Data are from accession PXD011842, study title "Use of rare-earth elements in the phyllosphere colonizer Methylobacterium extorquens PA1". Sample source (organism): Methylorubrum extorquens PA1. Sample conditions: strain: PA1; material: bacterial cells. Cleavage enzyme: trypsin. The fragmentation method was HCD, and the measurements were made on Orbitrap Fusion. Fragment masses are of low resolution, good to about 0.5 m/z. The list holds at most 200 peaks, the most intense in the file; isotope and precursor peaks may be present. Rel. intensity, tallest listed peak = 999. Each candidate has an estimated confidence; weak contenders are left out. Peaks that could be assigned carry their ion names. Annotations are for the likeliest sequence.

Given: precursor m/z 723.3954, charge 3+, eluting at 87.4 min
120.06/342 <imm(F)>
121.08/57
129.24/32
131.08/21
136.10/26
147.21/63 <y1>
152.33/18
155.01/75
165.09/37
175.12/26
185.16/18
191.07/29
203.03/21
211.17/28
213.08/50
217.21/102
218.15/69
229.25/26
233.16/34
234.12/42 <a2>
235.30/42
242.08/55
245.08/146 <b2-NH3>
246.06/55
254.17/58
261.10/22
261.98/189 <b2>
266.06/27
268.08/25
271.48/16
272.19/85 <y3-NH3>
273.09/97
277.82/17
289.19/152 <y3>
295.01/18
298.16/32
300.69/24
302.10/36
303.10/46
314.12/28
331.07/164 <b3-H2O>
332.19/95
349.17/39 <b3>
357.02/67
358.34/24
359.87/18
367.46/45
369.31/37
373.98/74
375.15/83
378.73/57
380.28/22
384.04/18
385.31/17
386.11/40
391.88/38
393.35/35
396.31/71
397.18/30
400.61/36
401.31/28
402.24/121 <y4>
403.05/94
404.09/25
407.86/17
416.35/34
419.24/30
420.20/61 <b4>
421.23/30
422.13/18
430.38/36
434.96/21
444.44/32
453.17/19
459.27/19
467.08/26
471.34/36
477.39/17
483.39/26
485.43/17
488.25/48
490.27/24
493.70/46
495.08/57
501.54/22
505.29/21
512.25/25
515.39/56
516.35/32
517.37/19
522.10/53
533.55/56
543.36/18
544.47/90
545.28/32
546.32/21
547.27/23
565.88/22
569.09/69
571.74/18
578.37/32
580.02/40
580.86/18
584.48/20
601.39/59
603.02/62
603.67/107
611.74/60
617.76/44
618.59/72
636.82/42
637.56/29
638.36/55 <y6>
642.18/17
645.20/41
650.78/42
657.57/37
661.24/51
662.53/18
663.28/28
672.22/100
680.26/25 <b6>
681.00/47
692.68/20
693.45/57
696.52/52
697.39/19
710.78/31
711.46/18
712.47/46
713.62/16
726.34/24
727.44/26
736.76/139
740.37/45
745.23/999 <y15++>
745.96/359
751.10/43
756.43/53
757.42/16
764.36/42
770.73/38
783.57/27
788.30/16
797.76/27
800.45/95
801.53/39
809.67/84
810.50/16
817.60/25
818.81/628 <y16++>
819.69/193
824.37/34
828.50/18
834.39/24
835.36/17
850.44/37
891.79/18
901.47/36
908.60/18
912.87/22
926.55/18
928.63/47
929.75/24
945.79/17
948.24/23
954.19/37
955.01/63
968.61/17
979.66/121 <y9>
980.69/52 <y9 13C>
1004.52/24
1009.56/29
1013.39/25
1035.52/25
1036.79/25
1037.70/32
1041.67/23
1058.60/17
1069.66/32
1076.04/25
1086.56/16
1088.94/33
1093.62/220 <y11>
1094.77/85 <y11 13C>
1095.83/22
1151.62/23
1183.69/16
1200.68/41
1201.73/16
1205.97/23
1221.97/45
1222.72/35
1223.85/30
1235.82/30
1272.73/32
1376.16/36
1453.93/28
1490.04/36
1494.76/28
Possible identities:
1. FNSAIFPGLQGGPLMHVIAAK: 99%
Mods: none; Mass error: +1.5 ppm; Cleavages seen: 11 of 20; Protein: Serine hydroxymethyltransferase (glyA, A9VYW6); Precursor neutral mass: 2167.164 Da; Residues whose order the peaks leave open: F1-N2, P7-Q10, P13-M15, H16-V17